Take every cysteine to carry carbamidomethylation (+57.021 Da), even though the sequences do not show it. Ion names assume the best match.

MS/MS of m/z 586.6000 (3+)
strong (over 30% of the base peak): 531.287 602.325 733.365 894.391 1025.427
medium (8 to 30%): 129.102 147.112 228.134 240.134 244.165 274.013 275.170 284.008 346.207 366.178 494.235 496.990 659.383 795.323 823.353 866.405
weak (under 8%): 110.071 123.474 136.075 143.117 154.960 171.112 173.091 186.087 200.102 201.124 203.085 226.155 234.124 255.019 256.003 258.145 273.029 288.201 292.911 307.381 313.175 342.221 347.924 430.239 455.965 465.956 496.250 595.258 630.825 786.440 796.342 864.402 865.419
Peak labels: 147.112 -> y1 +K; 275.170 -> y2 +Q; 346.207 -> y3 +A; 531.287 -> y5 +NA; 602.325 -> y6 +A; 733.365 -> y7 +M; 864.402 -> y8 +M; 366.178 -> b3 +VEH; 494.235 -> b4 +Q; 823.353 -> b7 +VDD; 894.391 -> b8 +A; 1025.427 -> b9 +M; 129.102 -> y1-18; 258.145 -> y2-17; 201.124 -> a2; 186.087 -> int AN; 200.102 -> int AQ; 203.085 -> int AM; 228.134 -> int QV; 110.071 -> imm. H
First choice: VEHQVDDAMMANAAQK, 99%
Error: -5.2 ppm; Share of listed intensity explained: 66%; Taxon: Homo sapiens; Neutral mass: 1756.778 Da

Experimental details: Sample organism: Homo sapiens. The fragmentation method was HCD.